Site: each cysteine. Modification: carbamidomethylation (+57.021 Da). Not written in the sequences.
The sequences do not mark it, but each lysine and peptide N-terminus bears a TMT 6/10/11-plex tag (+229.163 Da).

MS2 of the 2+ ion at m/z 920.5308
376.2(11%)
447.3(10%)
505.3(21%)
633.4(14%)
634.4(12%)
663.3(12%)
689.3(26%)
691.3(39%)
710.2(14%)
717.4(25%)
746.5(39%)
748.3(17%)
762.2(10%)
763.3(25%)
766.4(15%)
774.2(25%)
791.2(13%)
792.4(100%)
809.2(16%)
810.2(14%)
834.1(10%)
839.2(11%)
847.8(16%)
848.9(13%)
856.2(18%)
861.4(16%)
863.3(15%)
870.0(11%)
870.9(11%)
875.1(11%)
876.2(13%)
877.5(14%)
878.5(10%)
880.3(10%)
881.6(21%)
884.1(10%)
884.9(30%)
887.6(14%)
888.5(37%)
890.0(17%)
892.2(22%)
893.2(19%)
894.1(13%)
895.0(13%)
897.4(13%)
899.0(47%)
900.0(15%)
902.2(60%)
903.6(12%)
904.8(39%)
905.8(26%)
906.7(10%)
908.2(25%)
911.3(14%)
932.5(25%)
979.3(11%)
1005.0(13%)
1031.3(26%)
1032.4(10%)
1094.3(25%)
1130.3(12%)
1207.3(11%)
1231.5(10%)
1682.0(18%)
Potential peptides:
#1 SEYTVVADISVAK (confidence 99%)
Mods: only the fixed ones; Molecular formula: C77[13C]8H140N16[15N]2O26; Calculated monoisotopic mass: 1839.0395 Da; Cleavages seen: 10 of 12; Organism: Homo sapiens; Neutral mass: 1839.047 Da; Specificity: one end was not made by the enzyme; Residues the ladder does not order: E2-Y3, S10-V11
Peak labels:
376.2(11%) = y1
447.3(10%) = y2
505.3(21%) = unassigned
633.4(14%) = y4
634.4(12%) = unassigned
663.3(12%) = unassigned
689.3(26%) = unassigned
691.3(39%) = unassigned
710.2(14%) = b4
717.4(25%) = unassigned
746.5(39%) = y5
748.3(17%) = unassigned
762.2(10%) = y12++
763.3(25%) = unassigned
766.4(15%) = unassigned
774.2(25%) = unassigned
791.2(13%) = b5-H2O
792.4(100%) = unassigned
809.2(16%) = b5
810.2(14%) = unassigned
834.1(10%) = unassigned
839.2(11%) = unassigned
847.8(16%) = unassigned
848.9(13%) = unassigned
856.2(18%) = unassigned
861.4(16%) = y6
863.3(15%) = unassigned
870.0(11%) = unassigned
870.9(11%) = unassigned
875.1(11%) = unassigned
876.2(13%) = unassigned
877.5(14%) = unassigned
878.5(10%) = unassigned
880.3(10%) = unassigned
881.6(21%) = unassigned
884.1(10%) = unassigned
884.9(30%) = unassigned
887.6(14%) = unassigned
888.5(37%) = unassigned
890.0(17%) = unassigned
892.2(22%) = unassigned
893.2(19%) = unassigned
894.1(13%) = unassigned
895.0(13%) = unassigned
897.4(13%) = unassigned
899.0(47%) = unassigned
900.0(15%) = unassigned
902.2(60%) = unassigned
903.6(12%) = unassigned
904.8(39%) = unassigned
905.8(26%) = unassigned
906.7(10%) = unassigned
908.2(25%) = b6
911.3(14%) = p-H2O++
932.5(25%) = y7
979.3(11%) = b7
1005.0(13%) = unassigned
1031.3(26%) = y8
1032.4(10%) = y8 iso1
1094.3(25%) = b8
1130.3(12%) = y9
1207.3(11%) = b9
1231.5(10%) = y10
1682.0(18%) = unassigned

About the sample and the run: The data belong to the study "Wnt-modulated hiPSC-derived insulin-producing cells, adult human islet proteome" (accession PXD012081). Species sampled: Homo sapiens. Experimental condition: run type: fraction series; material: hiPSC-derived pancreatic endocrine cells and adult pancreatic islets (mixed in TMT pool); extract: basic pH reversed-phase peptide fraction. Proteolysis was carried out with trypsin. The instrument in this experiment was Orbitrap Fusion; ions were fragmented by CID. Fragment masses are of low resolution, good to about 0.5 m/z.